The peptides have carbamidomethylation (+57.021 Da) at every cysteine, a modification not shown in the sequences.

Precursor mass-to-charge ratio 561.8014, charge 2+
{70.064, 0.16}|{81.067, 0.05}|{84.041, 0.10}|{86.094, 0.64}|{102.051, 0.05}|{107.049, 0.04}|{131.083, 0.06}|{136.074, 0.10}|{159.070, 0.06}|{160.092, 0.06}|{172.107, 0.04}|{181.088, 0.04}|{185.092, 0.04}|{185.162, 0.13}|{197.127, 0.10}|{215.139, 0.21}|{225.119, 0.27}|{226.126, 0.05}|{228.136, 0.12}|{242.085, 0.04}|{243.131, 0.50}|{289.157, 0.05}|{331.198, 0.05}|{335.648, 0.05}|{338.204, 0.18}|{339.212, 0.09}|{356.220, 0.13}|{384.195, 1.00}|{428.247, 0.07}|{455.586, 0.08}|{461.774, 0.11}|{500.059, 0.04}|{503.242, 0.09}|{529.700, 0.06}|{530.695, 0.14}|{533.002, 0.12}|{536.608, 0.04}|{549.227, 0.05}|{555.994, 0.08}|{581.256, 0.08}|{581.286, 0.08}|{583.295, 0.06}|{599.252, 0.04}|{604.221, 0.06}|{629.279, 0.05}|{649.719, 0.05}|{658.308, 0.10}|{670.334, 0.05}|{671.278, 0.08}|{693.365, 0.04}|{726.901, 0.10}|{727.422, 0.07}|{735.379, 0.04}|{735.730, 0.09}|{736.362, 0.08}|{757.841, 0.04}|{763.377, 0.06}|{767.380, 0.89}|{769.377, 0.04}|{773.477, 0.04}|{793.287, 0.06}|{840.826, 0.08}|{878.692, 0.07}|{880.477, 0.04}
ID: [Acetyl]-SLIPSFFGGR, weak, 50%; alternatively [Acetyl]-SIIPSFFGGR, weak, 50%
Leucine and isoleucine cannot be told apart here.
Ions assigned for the first candidate:
imm. P 70.064
imm. L/I 86.094
PS internal 185.092
a2 215.139
b2-H2O 225.119
b2 243.131
y3 289.157
b3-H2O 338.204
b3 356.220
y7++ 384.195
y5 583.295
y6 670.334
y7 767.380
y8 880.477

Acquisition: This sample is of Morus alba origin. Recorded for this sample: material: suspension culture cells; extract: total protein, phenol extraction, tryptic digest; time: 24 h. Digestion enzyme: trypsin. Precursors were fragmented using CID; instrument: 6550 iFunnel Q-TOF LC/MS.